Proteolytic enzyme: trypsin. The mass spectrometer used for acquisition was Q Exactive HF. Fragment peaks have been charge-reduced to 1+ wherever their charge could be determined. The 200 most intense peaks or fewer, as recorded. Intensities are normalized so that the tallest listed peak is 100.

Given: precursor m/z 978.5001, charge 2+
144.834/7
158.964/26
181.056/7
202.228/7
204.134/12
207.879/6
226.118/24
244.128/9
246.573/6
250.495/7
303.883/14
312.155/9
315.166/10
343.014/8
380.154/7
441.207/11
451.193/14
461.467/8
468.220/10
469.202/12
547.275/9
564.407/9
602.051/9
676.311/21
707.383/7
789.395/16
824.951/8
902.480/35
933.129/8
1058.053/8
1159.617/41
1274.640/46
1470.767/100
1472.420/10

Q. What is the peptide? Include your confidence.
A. GSVAGNPVDGSILIEDVEGK
Posterior probability: 0.99

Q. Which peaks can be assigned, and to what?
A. 204.13 (y2), 547.28 (y5), 676.31 (y6), 789.40 (y7), 902.48 (y8), 1159.62 (y11), 1274.64 (y12), 1470.77 (y14), 244.13 (b3), 315.17 (b4), 226.12 (b3-H2O), 468.22 (b6-H2O), 469.20 (b6-NH3), 312.16 (internal PVD)

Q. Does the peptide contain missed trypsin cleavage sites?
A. None present.

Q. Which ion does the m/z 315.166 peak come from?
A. The m/z 315.166 peak is b4, meaning the first 4 residues (GSVA), charge 1+.